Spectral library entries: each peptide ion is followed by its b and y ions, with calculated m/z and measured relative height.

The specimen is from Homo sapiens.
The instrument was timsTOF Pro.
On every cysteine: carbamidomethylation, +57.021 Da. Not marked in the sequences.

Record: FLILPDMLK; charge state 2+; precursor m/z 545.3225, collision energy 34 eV
260.197 11.5 y2
261.160 37.2 b2
374.244 24.8 b3
391.237 30.1 y3
506.264 15.3 y4
603.317 100.0 y5
716.401 49.3 y6
829.485 24.2 y7
942.569 8.6 y8

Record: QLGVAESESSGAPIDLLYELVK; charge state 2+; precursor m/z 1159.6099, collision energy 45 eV
488.308 100.0 y4
651.371 67.6 y5
814.394 40.7 b8
901.426 90.7 b9
988.458 43.5 b10
992.566 61.1 y8
1045.480 50.9 b11
1116.517 21.3 b12
1202.703 20.4 y10

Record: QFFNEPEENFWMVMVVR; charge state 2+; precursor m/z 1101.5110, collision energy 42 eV
504.296 97.6 y4
537.246 100.0 b4
603.365 22.9 y5
666.288 49.4 b5
734.405 80.7 y6
892.384 28.9 b7
920.484 34.9 y7
1135.469 10.8 b9
1181.596 97.6 y9
1282.537 69.9 b10
1310.638 50.6 y10
1536.734 10.8 y12

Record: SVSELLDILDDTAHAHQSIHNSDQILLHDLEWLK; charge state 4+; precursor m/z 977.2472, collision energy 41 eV
274.140 72.0 b3
403.182 93.2 b4
516.266 100.0 b5
629.350 53.4 b6
744.377 78.8 b7
803.430 50.0 y6
857.461 40.7 b8
930.984 79.6 y15^2
940.489 32.2 y7

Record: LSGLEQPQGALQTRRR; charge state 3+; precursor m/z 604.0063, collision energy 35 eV
244.164 66.7 y3^2
294.688 81.1 y4^2
500.271 8.1 b5
628.330 74.8 b6
716.427 49.6 y5
725.383 50.4 b7
829.511 98.2 y6
848.964 93.7 y15^2
910.463 100.0 b9
957.570 59.5 y8
1094.584 82.0 b11

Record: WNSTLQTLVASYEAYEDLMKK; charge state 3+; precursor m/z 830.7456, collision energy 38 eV
301.130 32.6 b2
388.162 54.8 b3
499.255 65.9 y8^2
634.359 25.2 y5
645.308 77.8 y10^2
688.824 39.3 y11^2
730.352 54.1 b6
763.402 56.3 y6
773.877 32.6 y13^2
830.419 79.2 y14^2
831.400 40.0 b7
880.942 70.4 y15^2
926.465 89.6 y7
944.972 100.0 y16^2
997.502 33.3 y8
1095.554 60.7 y19^2
1126.545 53.3 y9
1172.562 48.1 b20^2
1376.640 36.3 y11

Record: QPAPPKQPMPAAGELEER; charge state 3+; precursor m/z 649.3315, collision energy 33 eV
297.156 81.8 b3
486.243 89.1 y9^2
546.288 66.4 y4
619.356 54.5 b6
732.352 85.4 y6
803.389 100.0 y7
825.419 64.6 y15^2
874.427 71.8 y8
971.479 91.8 y9
1455.726 20.0 y13

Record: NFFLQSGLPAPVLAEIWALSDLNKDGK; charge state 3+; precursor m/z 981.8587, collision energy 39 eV
409.187 47.5 b3
522.271 100.0 b4
650.330 90.2 b5
737.362 37.7 b6
886.483 98.3 y16^2
907.467 41.8 b8
1019.054 51.7 y19^2
1104.107 68.0 y21^2
1211.652 72.1 y23^2
1268.194 36.1 y24^2
1488.769 28.7 y13